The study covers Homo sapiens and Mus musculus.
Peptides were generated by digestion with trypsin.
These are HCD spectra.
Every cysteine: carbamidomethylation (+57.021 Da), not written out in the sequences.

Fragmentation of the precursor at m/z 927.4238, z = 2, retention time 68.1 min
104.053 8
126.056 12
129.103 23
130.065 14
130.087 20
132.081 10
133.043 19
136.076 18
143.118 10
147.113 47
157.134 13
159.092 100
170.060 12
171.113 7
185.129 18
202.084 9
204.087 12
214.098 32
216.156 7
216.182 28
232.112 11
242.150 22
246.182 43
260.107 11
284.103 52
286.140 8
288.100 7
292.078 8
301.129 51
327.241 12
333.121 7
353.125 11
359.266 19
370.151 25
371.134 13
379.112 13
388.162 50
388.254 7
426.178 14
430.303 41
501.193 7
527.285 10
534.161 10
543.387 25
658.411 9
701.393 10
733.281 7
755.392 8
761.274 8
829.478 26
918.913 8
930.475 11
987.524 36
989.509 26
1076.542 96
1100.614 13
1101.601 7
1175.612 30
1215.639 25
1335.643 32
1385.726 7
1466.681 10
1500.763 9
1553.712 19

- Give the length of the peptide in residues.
  Number of residues: 16.

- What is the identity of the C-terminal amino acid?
  Lysine, i.e. K.

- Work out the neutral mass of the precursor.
  Multiplying (m/z − 1.00728) by 2 gives a neutral mass of 1852.833 Da.

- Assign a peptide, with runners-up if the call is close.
  WNSMCVSCGNDIALVK
ID confidence: 99%
Other candidates: none

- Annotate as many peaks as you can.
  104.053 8 imm(M)
126.056 12 n/a
129.103 23 y1-H2O
130.065 14 n/a
130.087 20 y1-NH3
132.081 10 n/a
133.043 19 imm(C(cam))
136.076 18 n/a
143.118 10 n/a
147.113 47 y1
157.134 13 IA-CO internal
159.092 100 imm(W)
170.060 12 n/a
171.113 7 n/a
185.129 18 IA internal
202.084 9 NS internal
204.087 12 n/a
214.098 32 n/a
216.156 7 n/a
216.182 28 n/a
232.112 11 CV-CO internal
242.150 22 n/a
246.182 43 y2
260.107 11 CV internal
284.103 52 b2-NH3
286.140 8 n/a
288.100 7 n/a
292.078 8 MC internal
301.129 51 b2
327.241 12 n/a
333.121 7 NSM internal
353.125 11 n/a
359.266 19 y3
370.151 25 b3-H2O
371.134 13 b3-NH3
379.112 13 SMC internal
388.162 50 b3
388.254 7 n/a
426.178 14 n/a
430.303 41 y4
501.193 7 b4-H2O
527.285 10 n/a
534.161 10 n/a
543.387 25 y5
658.411 9 y6
701.393 10 n/a
733.281 7 n/a
755.392 8 n/a
761.274 8 b6-NH3
829.478 26 y8
918.913 8 precursor-NH3(2+)
930.475 11 n/a
987.524 36 n/a
989.509 26 y9
1076.542 96 y10
1100.614 13 n/a
1101.601 7 n/a
1175.612 30 y11
1215.639 25 n/a
1335.643 32 y12
1385.726 7 n/a
1466.681 10 y13
1500.763 9 n/a
1553.712 19 y14

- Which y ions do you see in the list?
  y1, y2, y3, y4, y5, y6, y8, y9, y10, y11, y12, y13 and y14.